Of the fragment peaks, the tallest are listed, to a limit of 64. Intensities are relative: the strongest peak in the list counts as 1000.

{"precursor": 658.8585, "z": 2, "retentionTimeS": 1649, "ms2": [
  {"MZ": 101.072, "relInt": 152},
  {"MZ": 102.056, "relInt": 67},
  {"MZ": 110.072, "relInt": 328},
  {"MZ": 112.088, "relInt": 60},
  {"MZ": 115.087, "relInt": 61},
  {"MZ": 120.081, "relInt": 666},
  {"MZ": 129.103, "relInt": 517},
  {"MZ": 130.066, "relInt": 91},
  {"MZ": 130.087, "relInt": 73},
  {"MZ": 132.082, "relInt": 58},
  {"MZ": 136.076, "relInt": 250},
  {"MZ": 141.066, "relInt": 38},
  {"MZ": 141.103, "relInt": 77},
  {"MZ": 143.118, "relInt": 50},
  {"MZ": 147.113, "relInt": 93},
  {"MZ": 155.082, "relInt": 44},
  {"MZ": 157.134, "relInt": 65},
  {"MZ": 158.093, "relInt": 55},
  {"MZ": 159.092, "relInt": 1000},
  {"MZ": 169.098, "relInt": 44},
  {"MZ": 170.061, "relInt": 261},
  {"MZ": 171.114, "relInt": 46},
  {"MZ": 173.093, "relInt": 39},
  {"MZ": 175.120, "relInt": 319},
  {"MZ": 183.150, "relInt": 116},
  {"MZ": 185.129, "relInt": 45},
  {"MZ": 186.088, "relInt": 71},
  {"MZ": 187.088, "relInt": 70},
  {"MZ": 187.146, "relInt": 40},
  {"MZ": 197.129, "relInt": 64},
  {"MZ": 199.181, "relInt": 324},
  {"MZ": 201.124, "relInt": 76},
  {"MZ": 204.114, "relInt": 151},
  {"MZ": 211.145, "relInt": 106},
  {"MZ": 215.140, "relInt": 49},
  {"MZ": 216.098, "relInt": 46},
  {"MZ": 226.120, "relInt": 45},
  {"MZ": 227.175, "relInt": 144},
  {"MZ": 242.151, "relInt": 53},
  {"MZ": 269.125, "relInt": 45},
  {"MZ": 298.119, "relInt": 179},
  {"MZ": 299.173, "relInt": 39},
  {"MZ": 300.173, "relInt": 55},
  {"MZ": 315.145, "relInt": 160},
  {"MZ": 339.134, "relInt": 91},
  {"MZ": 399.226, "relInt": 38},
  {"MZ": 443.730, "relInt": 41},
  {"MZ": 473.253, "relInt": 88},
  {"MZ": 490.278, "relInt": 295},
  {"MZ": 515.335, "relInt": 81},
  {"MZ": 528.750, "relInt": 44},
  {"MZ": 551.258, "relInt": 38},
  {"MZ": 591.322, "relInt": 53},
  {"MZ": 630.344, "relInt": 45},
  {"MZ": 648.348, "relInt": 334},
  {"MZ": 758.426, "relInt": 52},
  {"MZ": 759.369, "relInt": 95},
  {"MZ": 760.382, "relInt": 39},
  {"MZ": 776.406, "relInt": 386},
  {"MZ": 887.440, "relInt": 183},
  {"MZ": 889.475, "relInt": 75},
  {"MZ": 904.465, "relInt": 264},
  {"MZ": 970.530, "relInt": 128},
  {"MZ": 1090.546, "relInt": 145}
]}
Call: LLWQQGTPAFR (high, 99%)
PTMs: none
Calculated monoisotopic mass: 1315.7037 Da
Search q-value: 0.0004
Organism: Nitrospira moscoviensis
Precursor neutral mass: 1315.702 Da
Residues the ladder does not order: P8-F10
Identified fragments: 101.072 Imm-Q, 112.088 Imm-R-NH3, 120.081 Imm-F, 141.103 PA-CO internal, 158.093 y1-NH3, 159.092 Imm-W, 169.098 PA internal, 175.120 y1, 186.088 QG internal, 199.181 a2, 227.175 b2, 300.173 LW internal, 315.145 WQ internal, 443.730 y8-H2O²⁺, 473.253 y4-NH3, 490.278 y4, 591.322 y5, 648.348 y6, 776.406 y7, 887.440 y8-NH3, 904.465 y8, 1090.546 y9

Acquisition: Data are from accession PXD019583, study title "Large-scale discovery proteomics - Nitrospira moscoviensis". This one is from Nitrospira moscoviensis. Experimental condition: strain: M-1; genome: NZ_CP011801.1; material: cells; medium: NOB mineral salts medium with nitrite; setting: membrane bioreactor, steady state; extract: membrane protein fraction (DDM solubilised). The peptides come from proteins digested with trypsin. The mass spectrometer was Q Exactive.